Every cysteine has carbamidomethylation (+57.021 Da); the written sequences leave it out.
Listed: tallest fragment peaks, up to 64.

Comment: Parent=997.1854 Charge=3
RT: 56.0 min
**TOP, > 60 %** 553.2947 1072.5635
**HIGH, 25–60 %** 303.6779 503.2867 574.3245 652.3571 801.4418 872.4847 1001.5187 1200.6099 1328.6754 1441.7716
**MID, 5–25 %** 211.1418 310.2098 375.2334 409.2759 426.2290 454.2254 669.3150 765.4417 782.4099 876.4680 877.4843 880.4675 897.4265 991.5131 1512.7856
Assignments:
m/z 375.2334: y3 +TVR
m/z 503.2867: y4 +Q
m/z 574.3245: y5 +A
m/z 801.4418: y7 +NL
m/z 872.4847: y8 +A
m/z 1001.5187: y9 +E
m/z 1072.5635: y10 +A
m/z 1200.6099: y11 +Q
m/z 1328.6754: y12 +Q
m/z 1441.7716: y13 +L
m/z 1512.7856: y14 +A
m/z 454.2254: b5
m/z 553.2947: b6 +V
m/z 652.3571: b7 +V
m/z 765.4417: b8 +L
m/z 880.4675: b9 +D
m/z 426.2290: a5
m/z 991.5131: precursor-NH3+++
m/z 211.1418: int(PL)
m/z 310.2098: int(PLV)
m/z 409.2759: int(PLVV)
Proposed sequence: AGDPLVVLDPADSQVALQQAEANLAQTVR
Conf.: high, 90%
Modifications: none
Formula: C128H213N37O45
Calculated monoisotopic mass: 2988.5516 Da
Error: -5.8 ppm
Backbone bonds with an ion: 16 of 28
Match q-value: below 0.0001
Residues whose order the peaks leave open: A1-L5, P10-V15, N23-L24, T27-R29

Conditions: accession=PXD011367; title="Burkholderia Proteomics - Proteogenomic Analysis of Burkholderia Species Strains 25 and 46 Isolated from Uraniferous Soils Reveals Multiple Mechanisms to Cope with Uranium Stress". In terms of species, the sample is from Burkholderia sp. H5.7(2011). Sample conditions: strain: SRS-46; genome: SAMN08567954; material: cells; treatment: uranyl nitrate; dose: 1000 µM uranium; time: 1 day; medium: 4 M medium with 0.04% yeast extract. The digestion used trypsin. For these measurements the instrument was Q Exactive.